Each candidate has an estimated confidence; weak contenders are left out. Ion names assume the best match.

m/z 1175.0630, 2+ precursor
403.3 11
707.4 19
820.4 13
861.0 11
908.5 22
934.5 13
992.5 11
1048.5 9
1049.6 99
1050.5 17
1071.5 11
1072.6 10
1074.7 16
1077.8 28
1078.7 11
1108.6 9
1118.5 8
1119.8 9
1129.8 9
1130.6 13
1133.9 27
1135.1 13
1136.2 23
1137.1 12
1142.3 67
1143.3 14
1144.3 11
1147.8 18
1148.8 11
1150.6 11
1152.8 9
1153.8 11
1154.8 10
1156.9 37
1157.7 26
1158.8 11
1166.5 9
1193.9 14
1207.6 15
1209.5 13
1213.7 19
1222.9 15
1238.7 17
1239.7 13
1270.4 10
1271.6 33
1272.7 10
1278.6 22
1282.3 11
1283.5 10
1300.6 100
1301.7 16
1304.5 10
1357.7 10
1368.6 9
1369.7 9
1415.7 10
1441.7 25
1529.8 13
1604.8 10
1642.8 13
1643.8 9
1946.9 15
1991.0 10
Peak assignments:
- y3+ +LDR, 403.3
- y7+, 908.5
- y8+ +Y, 1071.5
- y10+ +AA, 1213.7
- y11+ +S, 1300.6
- y12+ +D, 1415.7
- y13+ +N, 1529.8
- y14+ +L, 1642.8
- b3+ +(+229.16)-E(+57.02)YQ, 707.4
- b4+ +L, 820.4
- b5+ +N, 934.5
- b6+ +D, 1049.6
- b8+ +SA, 1207.6
- b9+ +A, 1278.6
- b10+ +Y, 1441.7
- b11+ +Y, 1604.8
- b14+ +LND, 1946.9
- b7-H2O+, 1118.5
- a7+, 1108.6
- b6+ isotope, 1050.5
- y11+ isotope, 1301.7
- y14+ isotope, 1643.8
Suggested sequence: (+229.16)-E(+57.02)YQLNDSAAYYLNDLDR 65%

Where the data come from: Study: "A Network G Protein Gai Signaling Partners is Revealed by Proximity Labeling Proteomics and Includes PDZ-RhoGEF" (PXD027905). Organism(s): Homo sapiens. Proteolysis: trypsin. Instrument used: Orbitrap Fusion. Fragmentation used: CID. Fragments were measured at unit resolution, so match them within 0.5 m/z.